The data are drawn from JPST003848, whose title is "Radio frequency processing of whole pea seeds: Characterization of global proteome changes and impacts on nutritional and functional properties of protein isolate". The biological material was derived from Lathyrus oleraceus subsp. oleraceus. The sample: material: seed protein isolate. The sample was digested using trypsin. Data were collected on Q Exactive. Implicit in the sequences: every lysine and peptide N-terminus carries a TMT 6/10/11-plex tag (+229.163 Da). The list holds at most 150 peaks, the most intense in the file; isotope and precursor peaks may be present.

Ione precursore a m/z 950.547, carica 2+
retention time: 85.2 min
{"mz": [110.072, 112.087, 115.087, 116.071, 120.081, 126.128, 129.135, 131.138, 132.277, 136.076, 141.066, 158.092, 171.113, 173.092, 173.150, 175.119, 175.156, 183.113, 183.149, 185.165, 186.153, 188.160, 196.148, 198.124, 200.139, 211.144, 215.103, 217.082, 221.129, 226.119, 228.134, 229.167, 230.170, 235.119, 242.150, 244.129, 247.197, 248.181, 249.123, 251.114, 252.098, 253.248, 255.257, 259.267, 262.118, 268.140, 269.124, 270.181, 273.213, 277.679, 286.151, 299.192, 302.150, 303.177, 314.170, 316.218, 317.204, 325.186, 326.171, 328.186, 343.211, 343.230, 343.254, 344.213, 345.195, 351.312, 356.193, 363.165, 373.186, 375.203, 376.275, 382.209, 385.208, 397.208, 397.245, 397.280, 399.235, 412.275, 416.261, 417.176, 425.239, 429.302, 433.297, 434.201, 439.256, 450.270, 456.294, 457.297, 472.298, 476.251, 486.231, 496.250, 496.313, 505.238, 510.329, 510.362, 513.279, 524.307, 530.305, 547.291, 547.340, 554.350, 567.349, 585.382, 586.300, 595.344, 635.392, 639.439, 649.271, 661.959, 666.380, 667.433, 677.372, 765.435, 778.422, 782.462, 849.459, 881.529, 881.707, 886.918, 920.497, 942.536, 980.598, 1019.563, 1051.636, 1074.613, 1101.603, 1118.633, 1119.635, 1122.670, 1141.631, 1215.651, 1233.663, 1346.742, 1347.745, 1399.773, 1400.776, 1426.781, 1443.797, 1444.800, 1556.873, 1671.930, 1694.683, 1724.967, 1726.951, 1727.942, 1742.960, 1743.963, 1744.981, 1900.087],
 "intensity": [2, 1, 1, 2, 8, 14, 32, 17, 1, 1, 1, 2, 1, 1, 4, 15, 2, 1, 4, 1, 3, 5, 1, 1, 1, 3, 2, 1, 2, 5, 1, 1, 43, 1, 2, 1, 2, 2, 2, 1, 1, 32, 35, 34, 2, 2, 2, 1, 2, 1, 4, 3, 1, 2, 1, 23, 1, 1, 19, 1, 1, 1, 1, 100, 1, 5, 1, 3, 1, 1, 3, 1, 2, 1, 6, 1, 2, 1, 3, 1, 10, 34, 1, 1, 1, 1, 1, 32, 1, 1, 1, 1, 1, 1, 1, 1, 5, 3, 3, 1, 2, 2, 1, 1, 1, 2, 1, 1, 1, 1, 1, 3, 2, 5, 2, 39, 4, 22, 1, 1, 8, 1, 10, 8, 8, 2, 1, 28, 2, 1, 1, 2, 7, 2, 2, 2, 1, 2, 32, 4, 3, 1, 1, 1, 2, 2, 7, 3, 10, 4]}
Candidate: NLPLDVVAATFNLQR - 0.99
Theoretical neutral mass: 1899.0781 Da | Matched intensity: 74% | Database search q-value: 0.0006 | Precursor neutral mass: 1899.079 Da | Cleavage: one end was not made by the enzyme
Annotation: y1 (175.119), y2 (303.177), y3 (416.261), y4 (530.305), y5 (677.372), y6 (778.422), y7 (849.459), y8 (920.497), y9 (1019.563), y10 (1118.633), y11 (1233.663), y12 (1346.742), y13 (1443.797), y14 (1556.873), b1 (344.213), b2 (457.297), b3 (554.350), b4 (667.433), b5 (782.462), b6 (881.529), b7 (980.598), b8 (1051.636), b9 (1122.670), y1-NH3 (158.092), y2-NH3 (286.151), y3-NH3 (399.235), y4-NH3 (513.279), y10-NH3 (1101.603), y11-H2O (1215.651), y13-NH3 (1426.781), b5-NH3 (765.435), a1 (316.218), a2 (429.302), a4 (639.439), parent (1900.087), VA internal (171.113), AT internal (173.092), LP-CO internal (183.149), NL-CO internal (200.139), LP internal (211.144), DV internal (215.103), TF-CO internal (221.129), AAT-H2O internal (226.119), NL internal (228.134), LQ internal (242.150), AAT internal (244.129), TF internal (249.123), FN internal (262.118), VVA internal (270.181), DVV internal (314.170), PLD internal (326.171), LDV internal (328.186), NLQ internal (356.193), TFN internal (363.165), FNL internal (375.203), DVVA internal (385.208), PLDV internal (425.239), ATFN internal (434.201), LPLD internal (439.256), TFNL internal (476.251), PLDVV internal (524.307), PLDVVA internal (595.344), Imm-R-NH3 (112.087), Imm-F (120.081), cleaved tag (230.170), reporter (126.128), reporter (129.135), reporter (131.138), y10 M+1 (1119.635), y12 M+1 (1347.745), y13 M+1 (1444.800)